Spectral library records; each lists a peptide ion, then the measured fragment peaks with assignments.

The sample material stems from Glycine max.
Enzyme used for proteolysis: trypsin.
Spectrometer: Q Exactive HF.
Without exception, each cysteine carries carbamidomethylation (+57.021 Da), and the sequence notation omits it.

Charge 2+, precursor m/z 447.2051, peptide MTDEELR
(70.0659,1000)
(72.0815,421)
(74.0608,260) = Imm-T
(84.0451,90) = Imm-E-H2O
(84.0813,223)
(86.0969,992) = Imm-L/I
(88.0398,29) = Imm-D
(101.0715,65)
(102.0553,27) = Imm-E
(104.0532,936) = Imm-M
(110.0716,130)
(112.0759,64)
(119.0817,131)
(120.0808,206)
(129.1021,279)
(130.0863,93)
(136.0755,488)
(147.1125,161)
(149.0230,94)
(158.0925,73) = y1-NH3
(160.0427,75)
(160.0789,557)
(172.9331,48)
(175.1188,337) = y1
(183.1495,52)
(185.0915,85)
(187.1441,57)
(204.1341,92)
(205.1001,265) = a2
(209.1392,46)
(213.0866,169)
(217.0818,61)
(219.1480,27)
(224.9946,28)
(230.1130,111)
(233.0951,71) = b2
(235.1442,138)
(236.0522,56)
(245.0765,25)
(254.1500,63)
(258.1445,63)
(271.1762,71) = y2-NH3
(288.2025,256) = y2
(290.1459,28)
(291.1664,117)
(301.0038,64)
(302.9997,89)
(376.1502,26)
(376.2170,28)
(388.1810,29)
(390.6789,417)
(405.2074,71)
(417.2459,98) = y3
(426.2527,26)
(490.1907,25)
(546.2859,218) = y4
(550.2260,67)
(568.2717,152)
(633.3433,57)
(661.3134,303) = y5
(663.3129,101)
(683.2974,248)
(762.3596,247) = y6
(780.3459,74)
Probability correct: 0.99

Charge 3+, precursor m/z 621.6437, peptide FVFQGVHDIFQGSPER
(129.1023,143)
(130.0651,93)
(130.0857,51)
(136.0757,288)
(147.1130,96)
(157.1336,70)
(159.0913,101)
(165.1025,143)
(175.1189,191) = y1
(187.1441,61)
(197.1283,47)
(201.1241,128) = internal DI-CO
(215.1392,83)
(218.1496,72)
(219.1493,1000) = a2
(229.1182,47) = internal DI
(243.1335,48)
(244.1653,78)
(247.1443,296) = b2
(249.1599,71)
(253.0932,135) = internal HD
(255.1481,47)
(259.1087,67)
(260.1966,49)
(272.1779,90)
(276.1335,200) = internal FQ
(294.1561,51) = internal GVH
(333.1547,210) = internal FQG
(341.2177,75)
(366.1778,57) = internal HDI
(384.1881,124) = y3-NH3
(401.2141,165) = y3
(404.2296,51)
(409.1840,89) = internal GVHD
(430.2315,89)
(432.2284,58)
(488.2429,65) = y4
(519.2358,42)
(520.2197,80)
(522.2681,46) = b4
(545.2667,442) = y5
(569.2817,69)
(593.2866,204) = y10 2+
(656.2984,88) = y6-NH3
(671.3384,55)
(673.3267,234) = y6
(684.3101,164)
(704.3531,42)
(726.3633,56)
(726.8496,137) = y13-NH3 2+
(769.4008,48)
(785.3608,45)
(790.4077,67)
(797.3937,99)
(808.8936,187) = y14 2+
(820.3946,303) = y7
(856.4703,44)
(872.4547,49)
(930.4513,51) = b8
(933.4775,225) = y8
(944.5223,55)
(1048.5057,343) = y9
(1185.5645,254) = y10
(1341.6576,112) = y12
Probability correct: 0.99

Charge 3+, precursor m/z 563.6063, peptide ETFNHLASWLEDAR
(120.0809,201) = Imm-F
(129.1023,51)
(130.0651,218)
(132.0808,89)
(136.0757,78)
(140.0705,94)
(143.1175,28)
(147.1126,37)
(158.0808,37)
(158.0921,78) = y1-NH3
(159.0916,608) = Imm-W
(159.1127,28)
(170.0599,53)
(175.1189,191) = y1
(185.0923,57)
(187.0863,79)
(187.1070,28)
(203.1026,43) = a2
(213.0862,43) = b2-H2O
(215.1386,56) = internal LE-CO
(223.1550,40) = internal HL-CO
(228.1122,24)
(229.1309,54) = y2-NH3
(243.1342,41) = internal LE
(246.1254,58) = internal SW-CO
(246.1560,1000) = y2
(251.1501,54) = internal HL
(252.1094,47) = internal NH
(255.1490,32)
(272.1727,44)
(274.1191,53) = internal SW
(344.1567,31) = y3-NH3
(361.1826,228) = y3
(365.1934,24) = internal NHL
(382.1530,26)
(399.1768,60) = internal FNH
(472.2170,65) = y4-H2O
(473.2126,25)
(490.2252,466) = y4
(545.3090,30)
(566.2399,34)
(583.2602,122)
(601.2764,31) = a5
(603.3092,444) = y5
(611.2563,271) = b5-H2O
(629.2709,46) = b5
(674.3456,39)
(696.3395,48)
(698.3326,27)
(707.3292,23)
(724.3408,182) = b6-H2O
(742.3490,52) = b6
(787.4316,27)
(789.3900,76) = y6
(795.3764,149) = b7-H2O
(813.3884,38) = b7
(864.4011,151)
(876.4188,92) = y7
(882.4084,122) = b8-H2O
(900.4158,36) = b8
(940.4514,23)
(947.4583,88) = y8
(1050.4812,26)
(1060.5355,53) = y9
Probability correct: 0.99

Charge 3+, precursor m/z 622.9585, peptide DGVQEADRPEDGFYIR
(129.1022,453)
(130.0857,59)
(136.0757,822) = Imm-Y
(143.1178,56)
(145.0605,68) = a2
(147.1123,157)
(171.1122,163)
(173.0555,307) = b2
(175.1188,616) = y1
(185.1647,284)
(187.0706,133) = internal AD
(212.1028,111)
(213.0869,104)
(213.1596,188)
(215.1383,138)
(226.1188,229)
(228.1341,260) = internal VQ
(235.1434,302)
(240.1339,113)
(241.0812,153)
(243.1341,120)
(244.0926,140)
(244.1291,259) = a3
(249.1596,66)
(255.1087,124)
(258.1082,133) = internal QE
(259.0922,129)
(263.1392,61)
(271.1765,131) = y2-NH3
(272.1242,276) = b3
(288.2065,98) = y2
(300.1552,56)
(357.1750,64) = internal VQE
(451.2680,183) = y3
(500.2822,125)
(526.5840,232)
(576.7924,549) = y9 2+
(588.3218,60)
(610.2797,121)
(611.2825,164)
(634.3086,146) = y10 2+
(655.3577,847) = y5
(669.8257,647) = y11 2+
(725.3300,140)
(734.3465,783) = y12 2+
(770.3864,166) = y6
(780.8668,183)
(782.3307,125)
(783.3320,184)
(789.3728,180) = y13-H2O 2+
(789.8664,551) = y13-NH3 2+
(798.3766,1000) = y13 2+
(813.3364,111)
(873.4626,149)
(881.4177,120) = y7-H2O
(884.3780,155)
(941.3987,145)
(996.4772,456) = y8
(1003.4846,181)
(1004.4866,204)
(1027.5189,57)
(1031.4313,252)
(1032.4512,143)
(1140.6031,56)
Probability correct: 0.99

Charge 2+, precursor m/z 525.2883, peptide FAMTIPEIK
(84.0447,24) = Imm-E-H2O
(84.0813,48) = Imm-K-NH3
(86.0969,235) = Imm-L/I
(87.0558,26)
(102.0553,22) = Imm-E
(104.0533,119) = Imm-M
(110.0717,21)
(120.0809,1000) = Imm-F
(127.0864,16)
(129.1022,78) = y1-H2O
(130.0651,17)
(130.0864,30) = y1-NH3
(136.0756,38)
(147.1127,88) = y1
(159.1131,14)
(160.0793,13)
(175.0906,18)
(175.1193,20)
(183.1493,25) = internal IP-CO
(187.1446,13) = internal TI-CO
(191.1177,286) = a2
(197.1284,22) = internal TI-H2O
(199.1078,21) = internal PE-CO
(200.1388,25)
(205.1003,14) = internal MT-CO
(211.1443,13) = internal IP
(215.0847,18) = internal MT-H2O
(215.1389,25) = internal TI
(219.1130,158) = b2
(219.1485,161)
(227.1024,117) = internal PE
(228.1339,27)
(233.0953,30) = internal MT
(242.1860,18) = y2-H2O
(246.1823,15)
(247.1442,41)
(260.1965,130) = y2
(262.1187,28)
(286.1210,18) = internal AMT-H2O
(304.1320,16) = internal AMT
(311.1721,13)
(312.1917,17) = internal TIP
(328.1697,23)
(333.2129,39)
(340.1865,85) = internal IPE
(356.1914,19)
(361.1880,25)
(371.2267,16) = y3-H2O
(433.1888,17) = b4-H2O
(468.2827,17) = y4-H2O
(486.2918,313) = y4
(503.3197,37)
(574.3546,47)
(599.3774,37) = y5
(687.4375,14)
(700.4251,47) = y6
(701.4185,21)
(801.4822,52)
(803.4795,13)
(831.4648,51) = y7
(902.4930,26) = y8
Probability correct: 0.99